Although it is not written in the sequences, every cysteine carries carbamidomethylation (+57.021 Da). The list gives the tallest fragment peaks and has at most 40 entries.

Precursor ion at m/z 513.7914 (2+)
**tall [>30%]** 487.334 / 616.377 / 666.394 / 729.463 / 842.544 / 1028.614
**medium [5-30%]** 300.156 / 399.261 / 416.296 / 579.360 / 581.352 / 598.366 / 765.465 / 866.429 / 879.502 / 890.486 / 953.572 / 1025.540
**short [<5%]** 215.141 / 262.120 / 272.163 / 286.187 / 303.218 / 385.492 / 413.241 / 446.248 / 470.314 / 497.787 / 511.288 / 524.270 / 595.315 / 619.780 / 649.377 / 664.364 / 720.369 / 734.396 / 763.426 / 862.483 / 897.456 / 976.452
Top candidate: FNVSYLKR, 99%
Mods: none | Mass error: +2.4 ppm | Backbone bonds with an ion: 6 of 7 | Protein match: Galectin-10 (CLC, Q05315) | Location: 135-142 | Organism: Homo sapiens | Precursor neutral mass: 1025.568 Da | Residues the ladder does not order: K7-R8
Explained peaks: 262.12: b2+, 286.19: y2-NH3+, 303.22: y2+, 416.30: y3+, 579.36: y4+, 649.38: y5-NH3+, 666.39: y5+, 765.47: y6+, 862.48: y7-NH3+, 879.50: y7+

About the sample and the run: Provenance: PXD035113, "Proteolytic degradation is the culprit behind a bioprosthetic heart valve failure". Organism(s): Homo sapiens. The proteins underwent trypsin digestion. The instrument used was maXis.